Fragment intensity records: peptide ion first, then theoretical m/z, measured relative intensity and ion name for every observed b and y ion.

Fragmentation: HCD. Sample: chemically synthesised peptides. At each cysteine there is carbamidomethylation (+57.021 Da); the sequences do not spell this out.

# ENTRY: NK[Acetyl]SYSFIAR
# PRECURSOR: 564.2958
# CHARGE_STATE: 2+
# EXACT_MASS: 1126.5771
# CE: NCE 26
mz=175.119 | rel_int=90 | id=y1
mz=246.156 | rel_int=90 | id=y2
mz=268.129 | rel_int=80 | id=b4++
mz=285.156 | rel_int=519 | id=b2
mz=359.240 | rel_int=60 | id=y3
mz=372.188 | rel_int=140 | id=b3
mz=506.309 | rel_int=90 | id=y4
mz=507.274 | rel_int=190 | id=y8++
mz=535.251 | rel_int=10 | id=b4
mz=593.341 | rel_int=340 | id=y5
mz=756.404 | rel_int=320 | id=y6
mz=843.436 | rel_int=999 | id=y7

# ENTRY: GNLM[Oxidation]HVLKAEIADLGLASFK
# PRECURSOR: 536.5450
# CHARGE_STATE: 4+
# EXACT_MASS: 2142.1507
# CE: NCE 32
mz=147.113 | rel_int=160 | id=y1
mz=172.072 | rel_int=80 | id=b2
mz=226.629 | rel_int=20 | id=y4++
mz=283.171 | rel_int=50 | id=y5++
mz=285.156 | rel_int=40 | id=b3
mz=294.181 | rel_int=170 | id=y2
mz=311.682 | rel_int=10 | id=y6++
mz=368.224 | rel_int=40 | id=y7++
mz=381.213 | rel_int=290 | id=y3
mz=432.191 | rel_int=20 | id=b4
mz=452.250 | rel_int=749 | id=y4
mz=455.252 | rel_int=10 | id=b8++
mz=470.247 | rel_int=40 | id=b13+++
mz=490.771 | rel_int=40 | id=b9++
mz=555.292 | rel_int=190 | id=b10++
mz=565.334 | rel_int=250 | id=y5
mz=571.330 | rel_int=20 | id=y16+++
mz=611.834 | rel_int=140 | id=b11++
mz=617.838 | rel_int=20 | id=y12++
mz=620.341 | rel_int=20 | id=y17+++
mz=622.356 | rel_int=999 | id=y6
mz=647.353 | rel_int=80 | id=b12++
mz=668.318 | rel_int=100 | id=b6
mz=704.866 | rel_int=729 | id=b13++
mz=735.440 | rel_int=100 | id=y7
mz=761.408 | rel_int=20 | id=b14++
mz=781.403 | rel_int=220 | id=b7
mz=789.919 | rel_int=80 | id=b15++
mz=850.467 | rel_int=90 | id=y8
mz=909.497 | rel_int=30 | id=b8
mz=921.504 | rel_int=10 | id=y9
mz=980.535 | rel_int=20 | id=b9
mz=1109.577 | rel_int=20 | id=b10

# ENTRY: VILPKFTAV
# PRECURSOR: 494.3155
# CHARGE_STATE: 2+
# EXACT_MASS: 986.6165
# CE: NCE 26
mz=118.086 | rel_int=100 | id=y1
mz=189.123 | rel_int=50 | id=y2
mz=213.160 | rel_int=999 | id=b2
mz=326.244 | rel_int=150 | id=b3
mz=331.697 | rel_int=80 | id=y6++
mz=388.239 | rel_int=210 | id=y7++
mz=437.239 | rel_int=20 | id=y4
mz=565.334 | rel_int=60 | id=y5
mz=662.387 | rel_int=979 | id=y6
mz=775.471 | rel_int=829 | id=y7
mz=799.508 | rel_int=40 | id=b7
mz=870.545 | rel_int=70 | id=b8
mz=888.555 | rel_int=50 | id=y8

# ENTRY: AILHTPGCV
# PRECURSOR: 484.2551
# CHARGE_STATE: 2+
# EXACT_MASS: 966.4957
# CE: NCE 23
mz=118.086 | rel_int=470 | id=y1
mz=185.128 | rel_int=440 | id=b2
mz=278.117 | rel_int=270 | id=y2
mz=298.213 | rel_int=30 | id=b3
mz=335.138 | rel_int=50 | id=y3
mz=345.700 | rel_int=30 | id=b7++
mz=392.195 | rel_int=30 | id=y7++
mz=425.716 | rel_int=729 | id=b8++
mz=432.191 | rel_int=300 | id=y4
mz=435.271 | rel_int=100 | id=b4
mz=448.737 | rel_int=80 | id=y8++
mz=533.239 | rel_int=120 | id=y5
mz=536.319 | rel_int=360 | id=b5
mz=633.372 | rel_int=20 | id=b6
mz=670.298 | rel_int=120 | id=y6
mz=690.393 | rel_int=430 | id=b7
mz=783.382 | rel_int=999 | id=y7
mz=850.424 | rel_int=939 | id=b8
mz=896.466 | rel_int=30 | id=y8

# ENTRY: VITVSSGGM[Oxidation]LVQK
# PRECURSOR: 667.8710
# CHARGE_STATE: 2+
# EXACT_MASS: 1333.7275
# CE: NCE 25
mz=147.113 | rel_int=90 | id=y1
mz=213.160 | rel_int=410 | id=b2
mz=275.171 | rel_int=120 | id=y2
mz=314.207 | rel_int=310 | id=b3
mz=374.240 | rel_int=50 | id=y3
mz=413.276 | rel_int=70 | id=b4
mz=461.737 | rel_int=80 | id=y9++
mz=487.324 | rel_int=40 | id=y4
mz=500.308 | rel_int=50 | id=b5
mz=511.271 | rel_int=40 | id=y10++
mz=561.795 | rel_int=180 | id=y11++
mz=587.340 | rel_int=10 | id=b6
mz=618.337 | rel_int=30 | id=y12++
mz=634.359 | rel_int=20 | id=y5
mz=644.361 | rel_int=10 | id=b7
mz=691.381 | rel_int=90 | id=y6
mz=748.402 | rel_int=310 | id=y7
mz=835.434 | rel_int=390 | id=y8
mz=848.418 | rel_int=30 | id=b9
mz=922.466 | rel_int=999 | id=y9
mz=961.502 | rel_int=30 | id=b10
mz=1021.535 | rel_int=270 | id=y10
mz=1060.571 | rel_int=30 | id=b11
mz=1122.582 | rel_int=649 | id=y11
mz=1188.629 | rel_int=20 | id=b12

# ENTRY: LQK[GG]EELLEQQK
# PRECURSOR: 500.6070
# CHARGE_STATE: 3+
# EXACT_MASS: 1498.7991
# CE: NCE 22
mz=147.113 | rel_int=50 | id=y1
mz=242.150 | rel_int=180 | id=b2
mz=266.640 | rel_int=20 | id=y4++
mz=275.171 | rel_int=40 | id=y2
mz=307.169 | rel_int=40 | id=b4++
mz=323.182 | rel_int=270 | id=y5++
mz=371.690 | rel_int=130 | id=b5++
mz=379.724 | rel_int=120 | id=y6++
mz=403.230 | rel_int=130 | id=y3
mz=428.232 | rel_int=340 | id=b6++
mz=444.245 | rel_int=20 | id=y7++
mz=484.288 | rel_int=40 | id=b3
mz=484.774 | rel_int=170 | id=b7++
mz=508.767 | rel_int=30 | id=y8++
mz=532.273 | rel_int=999 | id=y4
mz=549.295 | rel_int=50 | id=b8++
mz=613.330 | rel_int=90 | id=b4
mz=629.836 | rel_int=509 | id=y9++
mz=645.357 | rel_int=979 | id=y5
mz=677.354 | rel_int=30 | id=b10++
mz=693.865 | rel_int=160 | id=y10++
mz=742.373 | rel_int=300 | id=b5
mz=758.441 | rel_int=190 | id=y6
mz=855.457 | rel_int=420 | id=b6
mz=887.483 | rel_int=60 | id=y7
mz=968.541 | rel_int=40 | id=b7
mz=1097.584 | rel_int=10 | id=b8

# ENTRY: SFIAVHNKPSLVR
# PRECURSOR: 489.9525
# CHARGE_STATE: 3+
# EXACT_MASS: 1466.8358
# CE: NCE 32
mz=175.119 | rel_int=120 | id=y1
mz=235.108 | rel_int=440 | id=b2
mz=274.187 | rel_int=20 | id=y2
mz=286.182 | rel_int=70 | id=y5++
mz=348.192 | rel_int=90 | id=b3
mz=387.271 | rel_int=20 | id=y3
mz=407.251 | rel_int=50 | id=y7++
mz=419.229 | rel_int=40 | id=b4
mz=474.303 | rel_int=80 | id=y4
mz=475.780 | rel_int=859 | id=y8++
mz=525.314 | rel_int=320 | id=y9++
mz=560.833 | rel_int=819 | id=y10++
mz=571.356 | rel_int=749 | id=y5
mz=617.375 | rel_int=999 | id=y11++
mz=690.909 | rel_int=50 | id=y12++
mz=699.451 | rel_int=240 | id=y6
mz=813.494 | rel_int=480 | id=y7
mz=950.553 | rel_int=140 | id=y8
mz=1049.621 | rel_int=30 | id=y9

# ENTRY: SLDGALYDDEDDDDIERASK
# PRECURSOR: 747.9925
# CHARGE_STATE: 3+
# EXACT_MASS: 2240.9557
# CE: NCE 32
mz=147.113 | rel_int=120 | id=y1
mz=201.123 | rel_int=669 | id=b2
mz=234.145 | rel_int=110 | id=y2
mz=305.182 | rel_int=70 | id=y3
mz=316.150 | rel_int=180 | id=b3
mz=373.172 | rel_int=30 | id=b4
mz=444.209 | rel_int=110 | id=b5
mz=461.283 | rel_int=240 | id=y4
mz=467.235 | rel_int=40 | id=y8++
mz=524.749 | rel_int=100 | id=y9++
mz=582.262 | rel_int=40 | id=y10++
mz=590.326 | rel_int=180 | id=y5
mz=646.784 | rel_int=130 | id=y11++
mz=703.410 | rel_int=290 | id=y6
mz=704.297 | rel_int=330 | id=y12++
mz=761.811 | rel_int=420 | id=y13++
mz=818.437 | rel_int=260 | id=y7
mz=843.342 | rel_int=999 | id=y14++
mz=899.884 | rel_int=639 | id=y15++
mz=933.464 | rel_int=300 | id=y8
mz=935.403 | rel_int=150 | id=y16++
mz=963.914 | rel_int=350 | id=y17++
mz=1021.427 | rel_int=539 | id=y18++
mz=1048.491 | rel_int=290 | id=y9
mz=1163.517 | rel_int=210 | id=y10
mz=1292.560 | rel_int=140 | id=y11
mz=1407.587 | rel_int=140 | id=y12
mz=1522.614 | rel_int=170 | id=y13
mz=1685.677 | rel_int=70 | id=y14

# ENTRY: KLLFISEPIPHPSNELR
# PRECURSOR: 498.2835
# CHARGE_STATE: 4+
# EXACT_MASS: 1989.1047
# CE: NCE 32
mz=175.119 | rel_int=40 | id=y1
mz=242.186 | rel_int=20 | id=b2
mz=288.203 | rel_int=110 | id=y2
mz=355.270 | rel_int=80 | id=b3
mz=358.190 | rel_int=100 | id=y6++
mz=387.212 | rel_int=100 | id=y10+++
mz=426.720 | rel_int=150 | id=y7++
mz=475.246 | rel_int=749 | id=y8++
mz=502.339 | rel_int=360 | id=b4
mz=531.289 | rel_int=20 | id=y4
mz=531.788 | rel_int=40 | id=y9++
mz=580.315 | rel_int=230 | id=y10++
mz=615.423 | rel_int=180 | id=b5
mz=618.321 | rel_int=60 | id=y5
mz=688.352 | rel_int=60 | id=y12++
mz=702.455 | rel_int=70 | id=b6
mz=715.373 | rel_int=999 | id=y6
mz=831.497 | rel_int=50 | id=b7
mz=852.432 | rel_int=70 | id=y7
mz=949.485 | rel_int=380 | id=y8
mz=1159.622 | rel_int=20 | id=y10

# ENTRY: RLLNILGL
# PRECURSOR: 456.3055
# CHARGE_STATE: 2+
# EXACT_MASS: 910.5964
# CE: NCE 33
mz=132.102 | rel_int=270 | id=y1
mz=189.123 | rel_int=410 | id=y2
mz=249.163 | rel_int=20 | id=b4++
mz=270.192 | rel_int=20 | id=b2
mz=302.207 | rel_int=40 | id=y3
mz=383.277 | rel_int=30 | id=b3
mz=497.319 | rel_int=609 | id=b4
mz=610.404 | rel_int=999 | id=b5
mz=723.488 | rel_int=440 | id=b6
mz=780.509 | rel_int=270 | id=b7

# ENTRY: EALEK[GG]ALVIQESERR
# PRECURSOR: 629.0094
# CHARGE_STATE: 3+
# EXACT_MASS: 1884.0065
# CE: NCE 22
mz=166.114 | rel_int=232 | id=y2++
mz=175.119 | rel_int=36 | id=y1
mz=201.087 | rel_int=375 | id=b2
mz=274.151 | rel_int=36 | id=y4++
mz=314.171 | rel_int=125 | id=b3
mz=402.702 | rel_int=36 | id=y6++
mz=443.214 | rel_int=71 | id=b4
mz=459.244 | rel_int=89 | id=y7++
mz=508.778 | rel_int=125 | id=y8++
mz=565.320 | rel_int=250 | id=y9++
mz=600.838 | rel_int=981 | id=y10++
mz=685.352 | rel_int=54 | id=b5
mz=721.907 | rel_int=803 | id=y11++
mz=756.389 | rel_int=18 | id=b6
mz=777.904 | rel_int=54 | id=b13++
mz=786.429 | rel_int=981 | id=y12++
mz=842.971 | rel_int=999 | id=y13++
mz=855.955 | rel_int=18 | id=b14++
mz=878.489 | rel_int=54 | id=y14++
mz=1554.801 | rel_int=18 | id=b13

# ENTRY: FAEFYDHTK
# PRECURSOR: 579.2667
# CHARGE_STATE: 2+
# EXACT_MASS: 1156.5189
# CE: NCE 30
mz=147.113 | rel_int=40 | id=y1
mz=219.113 | rel_int=999 | id=b2
mz=248.160 | rel_int=100 | id=y2
mz=332.158 | rel_int=30 | id=y5++
mz=348.155 | rel_int=330 | id=b3
mz=385.219 | rel_int=250 | id=y3
mz=405.693 | rel_int=80 | id=y6++
mz=470.214 | rel_int=90 | id=y7++
mz=495.224 | rel_int=40 | id=b4
mz=500.246 | rel_int=200 | id=y4
mz=505.733 | rel_int=160 | id=y8++
mz=663.310 | rel_int=440 | id=y5
mz=810.378 | rel_int=729 | id=y6
mz=910.373 | rel_int=20 | id=b7
mz=939.421 | rel_int=879 | id=y7
mz=1010.458 | rel_int=410 | id=y8

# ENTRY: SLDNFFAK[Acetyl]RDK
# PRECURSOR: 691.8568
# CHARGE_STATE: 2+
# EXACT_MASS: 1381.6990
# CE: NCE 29
mz=147.113 | rel_int=360 | id=y1
mz=201.123 | rel_int=410 | id=b2
mz=262.140 | rel_int=30 | id=y2
mz=316.150 | rel_int=230 | id=b3
mz=403.730 | rel_int=30 | id=y6++
mz=418.241 | rel_int=170 | id=y3
mz=430.193 | rel_int=190 | id=b4
mz=477.264 | rel_int=160 | id=y7++
mz=534.285 | rel_int=699 | id=y8++
mz=577.262 | rel_int=200 | id=b5
mz=588.346 | rel_int=280 | id=y4
mz=591.799 | rel_int=769 | id=y9++
mz=648.341 | rel_int=150 | id=y10++
mz=659.383 | rel_int=579 | id=y5
mz=806.452 | rel_int=999 | id=y6
mz=953.520 | rel_int=360 | id=y7
mz=1067.563 | rel_int=240 | id=y8
mz=1121.574 | rel_int=50 | id=b9
mz=1182.590 | rel_int=440 | id=y9
mz=1236.601 | rel_int=180 | id=b10